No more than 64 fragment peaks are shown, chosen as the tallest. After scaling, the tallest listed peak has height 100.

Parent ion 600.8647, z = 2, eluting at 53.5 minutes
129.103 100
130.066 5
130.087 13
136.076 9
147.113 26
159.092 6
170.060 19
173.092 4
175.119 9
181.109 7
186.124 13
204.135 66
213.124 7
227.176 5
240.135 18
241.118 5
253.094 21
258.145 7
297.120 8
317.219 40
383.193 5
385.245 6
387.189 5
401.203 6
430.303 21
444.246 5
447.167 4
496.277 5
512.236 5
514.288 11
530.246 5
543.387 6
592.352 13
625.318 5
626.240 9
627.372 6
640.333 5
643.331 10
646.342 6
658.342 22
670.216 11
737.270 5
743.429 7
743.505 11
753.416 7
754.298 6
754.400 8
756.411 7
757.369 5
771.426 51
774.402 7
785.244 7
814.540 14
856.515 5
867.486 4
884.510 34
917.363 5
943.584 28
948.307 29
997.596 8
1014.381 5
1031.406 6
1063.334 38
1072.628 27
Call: KEEASLIILGK
Chance of being right: 99%
Lower-ranked matches: none
Elemental formula: C54H97N13O17; Calculated monoisotopic mass: 1199.7125 Da; Precursor mass error: +1.9 ppm; Matched intensity: 66%; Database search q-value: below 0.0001; From protein: Electron transfer flavoprotein subunit beta (etfb, Q7ZV76); Position in protein: 113-123; Taxon: Danio rerio; Order not shown by the fragments: S5-L6
Peak identities: y1-18 at 129.10 | y1-17 at 130.09 | y1 at 147.11 | y2-18 at 186.12 | y2 at 204.14 | int(LI) at 227.18 | b2-18 at 240.14 | b2-17 at 241.12 | b2 at 258.15 | y3 at 317.22 | int(ASLI) at 385.25 | b3 at 387.19 | int(EASL) at 401.20 | y4 at 430.30 | y5 at 543.39 | p-17(2+) at 592.35 | b6-18 at 640.33 | b6 at 658.34 | a7 at 743.43 | y7 at 743.51 | b7-18 at 753.42 | b7-17 at 754.40 | b7 at 771.43 | y8 at 814.54 | a8 at 856.52 | b8-17 at 867.49 | b8 at 884.51 | y9 at 943.58 | b9 at 997.60 | y10 at 1072.63

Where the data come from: Species sampled: Danio rerio. Proteins were proteolysed with trypsin. MS/MS fragmentation: HCD.